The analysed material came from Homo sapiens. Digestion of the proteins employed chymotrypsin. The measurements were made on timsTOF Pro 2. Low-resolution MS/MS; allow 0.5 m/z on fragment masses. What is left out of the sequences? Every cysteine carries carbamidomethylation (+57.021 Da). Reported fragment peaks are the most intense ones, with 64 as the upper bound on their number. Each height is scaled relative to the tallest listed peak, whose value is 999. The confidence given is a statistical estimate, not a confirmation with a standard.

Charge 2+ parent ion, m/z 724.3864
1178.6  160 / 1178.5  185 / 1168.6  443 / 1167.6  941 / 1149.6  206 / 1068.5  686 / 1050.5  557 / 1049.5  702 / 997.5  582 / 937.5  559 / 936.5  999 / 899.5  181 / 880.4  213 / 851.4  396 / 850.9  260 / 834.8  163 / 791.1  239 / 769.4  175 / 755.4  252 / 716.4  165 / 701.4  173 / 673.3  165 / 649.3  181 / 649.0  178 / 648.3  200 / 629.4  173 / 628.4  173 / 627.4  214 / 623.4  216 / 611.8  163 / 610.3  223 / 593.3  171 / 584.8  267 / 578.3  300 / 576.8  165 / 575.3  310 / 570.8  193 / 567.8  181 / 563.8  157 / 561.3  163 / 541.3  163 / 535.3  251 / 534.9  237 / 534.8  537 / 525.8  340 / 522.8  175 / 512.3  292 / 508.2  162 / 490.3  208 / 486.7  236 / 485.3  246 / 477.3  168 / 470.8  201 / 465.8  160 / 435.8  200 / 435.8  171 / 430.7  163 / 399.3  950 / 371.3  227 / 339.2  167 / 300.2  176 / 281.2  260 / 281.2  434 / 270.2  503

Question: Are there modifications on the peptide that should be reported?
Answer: No, there is none to report.

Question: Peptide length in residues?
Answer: Peptide length = 13 residues.

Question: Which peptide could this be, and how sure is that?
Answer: GLVELDDKPTVVY
Estimated probability: 98%

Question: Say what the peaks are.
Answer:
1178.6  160 ? / 1178.5  185 y10+ / 1168.6  443 b11+ isotope / 1167.6  941 b11+ / 1149.6  206 b11-H2O+ / 1068.5  686 b10+ / 1050.5  557 y9+ isotope / 1049.5  702 y9+ / 997.5  582 ? / 937.5  559 y8+ isotope / 936.5  999 y8+ / 899.5  181 ? / 880.4  213 ? / 851.4  396 ? / 850.9  260 ? / 834.8  163 ? / 791.1  239 ? / 769.4  175 ? / 755.4  252 ? / 716.4  165 ? / 701.4  173 ? / 673.3  165 ? / 649.3  181 ? / 649.0  178 ? / 648.3  200 ? / 629.4  173 ? / 628.4  173 ? / 627.4  214 b6+ / 623.4  216 ? / 611.8  163 ? / 610.3  223 ? / 593.3  171 ? / 584.8  267 ? / 578.3  300 y5+ / 576.8  165 ? / 575.3  310 ? / 570.8  193 ? / 567.8  181 ? / 563.8  157 ? / 561.3  163 ? / 541.3  163 ? / 535.3  251 ? / 534.9  237 ? / 534.8  537 b10++ / 525.8  340 ? / 522.8  175 ? / 512.3  292 b5+ / 508.2  162 ? / 490.3  208 ? / 486.7  236 ? / 485.3  246 ? / 477.3  168 ? / 470.8  201 ? / 465.8  160 ? / 435.8  200 ? / 435.8  171 ? / 430.7  163 ? / 399.3  950 b4+ / 371.3  227 a4+ / 339.2  167 ? / 300.2  176 ? / 281.2  260 ? / 281.2  434 y2+ / 270.2  503 b3+

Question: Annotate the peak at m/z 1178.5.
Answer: At m/z 1178.5 the ion is y10+, which denotes the last 10 residues (ELDDKPTVVY), charge 1+.

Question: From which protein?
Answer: Interphotoreceptor matrix proteoglycan 2 (IMPG2, Q9BZV3), residues 337 to 349.

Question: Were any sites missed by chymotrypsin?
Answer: The enzyme failed to cut after L2 and L5, giving a count of 2.

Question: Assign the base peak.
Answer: That's y8+ at m/z 936.5, in other words the last 8 residues (DDKPTVVY), charge 1+.